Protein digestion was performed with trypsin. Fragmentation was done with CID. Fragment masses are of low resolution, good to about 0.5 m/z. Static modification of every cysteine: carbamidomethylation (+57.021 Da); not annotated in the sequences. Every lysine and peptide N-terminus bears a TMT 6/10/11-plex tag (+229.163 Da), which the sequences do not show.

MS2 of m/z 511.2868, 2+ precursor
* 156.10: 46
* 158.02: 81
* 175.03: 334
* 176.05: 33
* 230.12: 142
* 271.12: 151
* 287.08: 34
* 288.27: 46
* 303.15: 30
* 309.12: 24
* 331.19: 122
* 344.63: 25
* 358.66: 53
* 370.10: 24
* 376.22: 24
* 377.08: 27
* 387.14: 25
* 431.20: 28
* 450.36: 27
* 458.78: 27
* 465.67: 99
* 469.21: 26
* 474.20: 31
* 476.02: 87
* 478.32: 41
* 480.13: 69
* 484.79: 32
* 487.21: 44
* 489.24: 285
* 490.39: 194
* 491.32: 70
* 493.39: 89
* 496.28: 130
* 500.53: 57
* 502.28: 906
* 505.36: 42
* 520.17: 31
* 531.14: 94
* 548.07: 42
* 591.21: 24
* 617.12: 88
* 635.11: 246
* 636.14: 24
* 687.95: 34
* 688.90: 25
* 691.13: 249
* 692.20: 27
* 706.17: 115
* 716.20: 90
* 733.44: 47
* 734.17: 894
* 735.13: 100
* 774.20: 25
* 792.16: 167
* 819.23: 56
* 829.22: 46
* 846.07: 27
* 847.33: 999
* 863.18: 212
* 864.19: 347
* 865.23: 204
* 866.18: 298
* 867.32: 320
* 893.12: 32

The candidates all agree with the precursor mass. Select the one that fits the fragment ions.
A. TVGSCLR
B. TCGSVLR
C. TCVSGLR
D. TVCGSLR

B: TCGSVLR.

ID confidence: high
Ions assigned:
847.33 b6
502.28 precursor-H2O²⁺
734.17 b5
175.03 y1
691.13 y6
635.11 b4
331.19 b1
706.17 a5
735.13 b5 13C
531.14 y5
716.20 b5-H2O
617.12 b4-H2O
158.02 y1-NH3
829.22 b6-H2O
548.07 b3
520.17 a3
474.20 y4
303.15 a1
692.20 y6 13C
387.14 y3
636.14 b4 13C
370.10 y3-NH3